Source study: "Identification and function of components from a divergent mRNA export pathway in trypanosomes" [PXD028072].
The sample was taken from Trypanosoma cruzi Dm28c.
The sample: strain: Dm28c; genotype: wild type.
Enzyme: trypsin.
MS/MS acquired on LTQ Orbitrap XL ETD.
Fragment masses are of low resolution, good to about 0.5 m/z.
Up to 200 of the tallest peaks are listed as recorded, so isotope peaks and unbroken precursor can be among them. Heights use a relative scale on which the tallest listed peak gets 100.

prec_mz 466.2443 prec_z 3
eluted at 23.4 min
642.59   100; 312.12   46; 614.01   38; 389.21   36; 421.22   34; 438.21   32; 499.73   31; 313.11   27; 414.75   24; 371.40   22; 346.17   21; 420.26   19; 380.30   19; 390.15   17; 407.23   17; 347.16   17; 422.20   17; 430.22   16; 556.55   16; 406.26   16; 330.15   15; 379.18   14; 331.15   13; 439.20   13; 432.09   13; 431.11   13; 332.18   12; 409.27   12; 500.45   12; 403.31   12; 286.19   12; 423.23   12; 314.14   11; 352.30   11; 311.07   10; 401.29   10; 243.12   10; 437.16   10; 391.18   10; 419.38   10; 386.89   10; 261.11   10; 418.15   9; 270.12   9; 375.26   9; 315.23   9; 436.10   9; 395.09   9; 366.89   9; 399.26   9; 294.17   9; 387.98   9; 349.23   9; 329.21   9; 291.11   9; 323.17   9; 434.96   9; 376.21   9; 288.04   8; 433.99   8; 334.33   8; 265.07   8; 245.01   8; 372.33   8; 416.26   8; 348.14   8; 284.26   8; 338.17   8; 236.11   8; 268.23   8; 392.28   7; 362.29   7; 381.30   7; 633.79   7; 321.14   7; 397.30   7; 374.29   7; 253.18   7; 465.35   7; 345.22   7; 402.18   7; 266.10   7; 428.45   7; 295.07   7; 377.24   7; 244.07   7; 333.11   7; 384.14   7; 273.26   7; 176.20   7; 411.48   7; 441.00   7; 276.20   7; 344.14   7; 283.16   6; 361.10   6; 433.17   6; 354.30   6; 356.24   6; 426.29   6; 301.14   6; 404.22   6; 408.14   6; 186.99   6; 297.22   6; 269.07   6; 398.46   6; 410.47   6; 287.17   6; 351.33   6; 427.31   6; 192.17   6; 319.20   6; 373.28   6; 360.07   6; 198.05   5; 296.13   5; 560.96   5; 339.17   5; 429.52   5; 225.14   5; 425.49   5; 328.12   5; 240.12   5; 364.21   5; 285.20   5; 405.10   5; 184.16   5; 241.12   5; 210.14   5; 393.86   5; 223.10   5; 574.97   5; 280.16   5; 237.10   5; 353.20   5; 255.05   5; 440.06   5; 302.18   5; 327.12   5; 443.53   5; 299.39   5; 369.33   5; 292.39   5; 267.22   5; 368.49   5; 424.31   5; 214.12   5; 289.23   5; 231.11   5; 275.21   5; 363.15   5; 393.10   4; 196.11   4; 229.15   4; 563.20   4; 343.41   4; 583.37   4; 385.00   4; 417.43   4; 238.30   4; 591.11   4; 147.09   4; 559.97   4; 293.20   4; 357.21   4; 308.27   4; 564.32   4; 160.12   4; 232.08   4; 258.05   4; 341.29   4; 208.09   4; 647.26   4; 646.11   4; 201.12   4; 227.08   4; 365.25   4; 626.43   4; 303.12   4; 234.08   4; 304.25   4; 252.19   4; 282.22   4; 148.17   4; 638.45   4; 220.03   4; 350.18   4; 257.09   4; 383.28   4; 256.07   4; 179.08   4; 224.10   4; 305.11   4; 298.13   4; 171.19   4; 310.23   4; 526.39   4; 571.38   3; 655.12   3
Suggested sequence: IGDIVASGSAHQGGK (99%)
PTMs: none | Theoretical neutral mass: 1395.7106 Da | Bond coverage: 7 of 14 | Protein match: Coronin (Coro1a, V5DFK6) | Protein positions: 199-213 | Protein's organism: Trypanosoma cruzi | Measured neutral mass: 1395.711 Da | Order taken from the database: V5-A6, S7-H11, G13-K15
Fragment ions: 261.11: y3+, 286.19: b3+, 389.21: y4+, 399.26: b4+, 414.75: y9++, 499.73: y11++, 556.55: y12++, 614.01: y13++, 642.59: y14++